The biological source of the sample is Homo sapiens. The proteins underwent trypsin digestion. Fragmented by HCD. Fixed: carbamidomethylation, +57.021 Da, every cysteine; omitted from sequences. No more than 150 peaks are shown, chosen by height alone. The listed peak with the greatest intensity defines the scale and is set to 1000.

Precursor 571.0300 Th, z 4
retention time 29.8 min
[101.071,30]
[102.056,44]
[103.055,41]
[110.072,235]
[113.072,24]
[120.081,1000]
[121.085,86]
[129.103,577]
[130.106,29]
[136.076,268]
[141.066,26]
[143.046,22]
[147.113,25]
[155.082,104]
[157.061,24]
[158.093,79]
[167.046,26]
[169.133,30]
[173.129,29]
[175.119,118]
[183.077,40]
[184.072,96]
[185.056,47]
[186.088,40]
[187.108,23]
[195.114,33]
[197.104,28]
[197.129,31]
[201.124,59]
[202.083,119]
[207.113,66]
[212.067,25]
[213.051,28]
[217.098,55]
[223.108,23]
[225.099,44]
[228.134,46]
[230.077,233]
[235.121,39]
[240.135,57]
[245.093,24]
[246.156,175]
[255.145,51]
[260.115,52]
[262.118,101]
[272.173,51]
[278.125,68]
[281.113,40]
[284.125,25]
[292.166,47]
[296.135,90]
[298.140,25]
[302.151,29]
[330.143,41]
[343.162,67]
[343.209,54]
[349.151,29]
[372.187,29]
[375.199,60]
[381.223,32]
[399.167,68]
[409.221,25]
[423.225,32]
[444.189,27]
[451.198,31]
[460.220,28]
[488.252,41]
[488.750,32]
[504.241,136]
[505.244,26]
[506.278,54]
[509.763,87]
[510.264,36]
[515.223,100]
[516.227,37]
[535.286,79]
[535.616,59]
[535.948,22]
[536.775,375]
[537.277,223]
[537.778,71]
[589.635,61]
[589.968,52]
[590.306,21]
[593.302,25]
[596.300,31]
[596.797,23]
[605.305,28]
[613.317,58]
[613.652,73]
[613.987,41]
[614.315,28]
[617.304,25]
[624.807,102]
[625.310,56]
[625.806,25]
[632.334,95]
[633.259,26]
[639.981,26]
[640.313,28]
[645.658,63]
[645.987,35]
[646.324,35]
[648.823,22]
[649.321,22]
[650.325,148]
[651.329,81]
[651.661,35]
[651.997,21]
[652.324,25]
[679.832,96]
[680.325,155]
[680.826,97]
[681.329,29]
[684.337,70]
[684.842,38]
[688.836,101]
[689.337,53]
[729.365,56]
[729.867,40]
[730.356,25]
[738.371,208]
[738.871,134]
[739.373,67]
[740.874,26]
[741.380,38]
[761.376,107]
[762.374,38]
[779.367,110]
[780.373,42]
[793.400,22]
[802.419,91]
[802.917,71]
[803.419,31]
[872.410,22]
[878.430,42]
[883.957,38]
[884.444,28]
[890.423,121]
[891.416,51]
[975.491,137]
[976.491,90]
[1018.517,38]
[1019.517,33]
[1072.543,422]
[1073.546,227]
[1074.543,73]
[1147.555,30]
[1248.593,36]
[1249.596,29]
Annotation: y1+ +R (175.119); y2+ +A (246.156); y3+ +E (375.199); y4+ +E (504.241); y5+ +K (632.334); y6+ +E (761.376); y7+ +E (890.423); y8+ +K (1018.517); y8++ (509.763); y9+ +E (1147.555); y10++ +T (624.807); y11++ +Q (688.836); y12++ +V (738.371); y13++ +K (802.419); y13+++ (535.286); y14++ +Y (883.957); y14+++ (589.635); y15+++ +A (613.317); y16++++ +N (488.750); b2+ +(-17.03)-QA (183.077); b3+ +F (330.143); b4+ +N (444.189); b5+ +A (515.223); b15+++ (593.302); y1-NH3+ (158.093); y6-H2O++ (372.187); y7-H2O+ (872.410); y11-H2O++ (679.832); y11-NH3++ (680.325); y12-H2O++ (729.365); a2+ (155.082); a3+ (302.151); int. NA (186.088); int. VQ (228.134); int. FN (262.118); int. YK (292.166); int. NAY (349.151); int. EKEE (516.227); Q immonium (101.071); E immonium (102.056); F immonium (120.081); Y immonium (136.076); F immonium iso1 (121.085); y4+ iso1 (505.244); y8++ iso1 (510.264); y13+++ iso1 (535.616); y13+++ iso2 (535.948); y14+++ iso1 (589.968); y14+++ iso2 (590.306); y15+++ iso1 (613.652); y15+++ iso2 (613.987); y10++ iso1 (625.310); y11-NH3++ iso1 (680.826); y11-NH3++ iso2 (681.329); y11++ iso1 (689.337); y12-H2O++ iso1 (729.867); y12++ iso1 (738.871); y12++ iso2 (739.373); y6+ iso1 (762.374); y13++ iso1 (802.917); y13++ iso2 (803.419); y8+ iso1 (1019.517)
Candidate: (-17.03)-QAFNAYKVQTEKEEKEEAR
Match probability: 0.90
Error: -5.0 ppm; Protein match: Pre-mRNA-processing factor 40 homolog A (PRPF40A, O75400); Taxon: Homo sapiens; Measured neutral mass: 2280.091 Da; Order not shown by the fragments: Q1-A2